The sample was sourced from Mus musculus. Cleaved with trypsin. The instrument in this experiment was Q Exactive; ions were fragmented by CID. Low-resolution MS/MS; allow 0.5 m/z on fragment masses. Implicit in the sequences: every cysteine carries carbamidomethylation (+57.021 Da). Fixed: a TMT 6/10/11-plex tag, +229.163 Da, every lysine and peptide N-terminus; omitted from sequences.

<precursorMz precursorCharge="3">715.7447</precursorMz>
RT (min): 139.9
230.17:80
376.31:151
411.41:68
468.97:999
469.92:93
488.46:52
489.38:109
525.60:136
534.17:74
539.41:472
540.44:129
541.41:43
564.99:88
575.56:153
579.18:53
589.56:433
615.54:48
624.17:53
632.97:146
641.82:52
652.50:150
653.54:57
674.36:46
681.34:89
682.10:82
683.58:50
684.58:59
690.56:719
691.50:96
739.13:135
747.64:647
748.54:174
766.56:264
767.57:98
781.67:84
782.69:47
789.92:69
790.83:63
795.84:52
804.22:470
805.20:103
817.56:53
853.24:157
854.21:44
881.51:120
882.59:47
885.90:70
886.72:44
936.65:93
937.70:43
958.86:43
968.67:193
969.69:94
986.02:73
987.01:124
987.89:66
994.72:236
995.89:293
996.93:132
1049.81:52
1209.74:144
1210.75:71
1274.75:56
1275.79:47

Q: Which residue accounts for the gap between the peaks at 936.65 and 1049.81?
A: The match is leucine or isoleucine (L/I): gap 113.16, residue mass 113.08.

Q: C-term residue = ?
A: Residue: lysine (K).

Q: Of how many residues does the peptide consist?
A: 12 residues.

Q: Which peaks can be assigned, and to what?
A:
ion	m/z
y1	376.31
y2	539.41
y3	652.50
y4	766.56
y5	881.51
y6	968.67
y8	1209.74
b3++	411.41
b4	936.65
b4++	468.97
b5	1049.81
b5++	525.60
b6++	589.56
b7++	632.97
b8++	690.56
b9++	747.64
b10++	804.22
y2 isotope	540.44
y3 isotope	653.54
y4 isotope	767.57
y5 isotope	882.59
b4 isotope	937.70
y6 isotope	969.69
y8 isotope	1210.75

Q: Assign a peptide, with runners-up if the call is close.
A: KAYDLQSDNLYK [0.99]

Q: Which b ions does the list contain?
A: b3, b4, b5, b6, b7, b8, b9 and b10.

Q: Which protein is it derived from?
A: Nebulin (Neb, A0A571BF58), residues 3612 to 3623.

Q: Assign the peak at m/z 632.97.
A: mz=632.97; ion=b7++; description=the first 7 residues (KAYDLQS), charge 2+

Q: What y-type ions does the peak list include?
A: y1, y2, y3, y4, y5, y6 and y8.